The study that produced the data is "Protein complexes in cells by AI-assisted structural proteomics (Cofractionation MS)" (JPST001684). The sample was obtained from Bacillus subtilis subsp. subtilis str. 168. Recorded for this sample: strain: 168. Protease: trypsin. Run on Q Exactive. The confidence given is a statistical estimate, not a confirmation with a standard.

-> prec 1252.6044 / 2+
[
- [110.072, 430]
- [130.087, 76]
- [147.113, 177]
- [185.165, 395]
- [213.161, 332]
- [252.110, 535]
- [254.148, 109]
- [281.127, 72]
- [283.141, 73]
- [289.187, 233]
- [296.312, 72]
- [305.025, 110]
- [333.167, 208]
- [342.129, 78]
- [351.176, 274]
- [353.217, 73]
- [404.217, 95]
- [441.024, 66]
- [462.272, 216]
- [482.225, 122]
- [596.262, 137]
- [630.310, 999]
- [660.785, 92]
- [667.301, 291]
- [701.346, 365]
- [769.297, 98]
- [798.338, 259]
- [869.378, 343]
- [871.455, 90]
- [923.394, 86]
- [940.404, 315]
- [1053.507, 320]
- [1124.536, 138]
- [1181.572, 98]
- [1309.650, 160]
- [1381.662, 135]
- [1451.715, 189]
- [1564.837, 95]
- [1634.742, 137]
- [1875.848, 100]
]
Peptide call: HNVMNAMAAIAAGAYFGIAPEDAAK (99%)
PTMs: none
Formula: C110H170N30O33S2
Precursor error: -1.8 ppm
Bonds covered: 18 of 24
Source protein: UDP-N-acetylmuramoyl-tripeptide--D-alanyl-D-alanine ligase (murF, P96613)
Location: 280-304
Observed mass: 2503.194 Da
Stretches of unproven order: H1-N2, G13-A14, Y15-F16, G17-I18, P20-E21
Fragment matches:
- y6, 630.31
- b2, 252.11
- imm(H), 110.07
- y7, 701.35
- b8, 869.38
- b10, 1053.51
- b9, 940.40
- b6, 667.30
- b3, 351.18
- b7, 798.34
- y3, 289.19
- b3-H2O, 333.17
- y15, 1451.72
- y1, 147.11
- y13, 1309.65
- b11, 1124.54
- b5, 596.26
- b4, 482.23
- y11, 1181.57
- y4, 404.22
- y9, 871.46
- b9-NH3, 923.39
- int(PED), 342.13
- y1-NH3, 130.09